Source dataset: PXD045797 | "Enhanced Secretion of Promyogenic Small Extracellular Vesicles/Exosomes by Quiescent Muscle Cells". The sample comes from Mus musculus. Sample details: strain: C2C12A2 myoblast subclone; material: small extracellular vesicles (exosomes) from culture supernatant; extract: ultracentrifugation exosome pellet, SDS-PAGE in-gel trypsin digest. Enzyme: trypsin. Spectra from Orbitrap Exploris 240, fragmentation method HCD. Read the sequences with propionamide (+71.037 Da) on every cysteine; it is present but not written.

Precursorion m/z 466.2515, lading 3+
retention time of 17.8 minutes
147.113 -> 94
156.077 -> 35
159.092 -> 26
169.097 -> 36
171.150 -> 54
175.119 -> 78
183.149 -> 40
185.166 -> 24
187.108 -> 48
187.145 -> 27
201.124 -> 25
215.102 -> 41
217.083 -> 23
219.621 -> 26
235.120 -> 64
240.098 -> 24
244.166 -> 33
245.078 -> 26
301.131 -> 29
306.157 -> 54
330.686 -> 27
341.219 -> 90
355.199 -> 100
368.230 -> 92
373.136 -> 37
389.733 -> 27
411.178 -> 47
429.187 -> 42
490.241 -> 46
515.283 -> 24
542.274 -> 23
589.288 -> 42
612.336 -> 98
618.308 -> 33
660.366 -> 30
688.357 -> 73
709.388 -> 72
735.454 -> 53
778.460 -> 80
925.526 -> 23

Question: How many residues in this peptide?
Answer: 13 residues.

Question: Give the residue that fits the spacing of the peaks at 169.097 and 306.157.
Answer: Taking the difference yields 137.060, in agreement with histidine (H), residue mass 137.059.

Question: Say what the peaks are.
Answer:
y1 +K	147.113
y2 +P	244.166
y3 +P	341.219
y5 +SS	515.283
y6 +P	612.336
y7 +P	709.388
y7^2	355.199
b2 +AP	169.097
b3 +H	306.157
b5 +PW	589.288
b6 +V	688.357
a6	660.366
immonium W	159.092

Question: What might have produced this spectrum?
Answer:
1. APHPWVPPSSPPK: high

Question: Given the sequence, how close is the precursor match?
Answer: Calculated m/z: 466.2506; error: +2.0 ppm.

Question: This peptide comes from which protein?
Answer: Junctional sarcoplasmic reticulum protein 1 (Jsrp1, Q3MI48), residues 159 to 171.

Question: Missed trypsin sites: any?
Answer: None.

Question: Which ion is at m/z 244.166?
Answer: Identity of m/z 244.166: y2 - the last 2 residues (PK), charge 1+.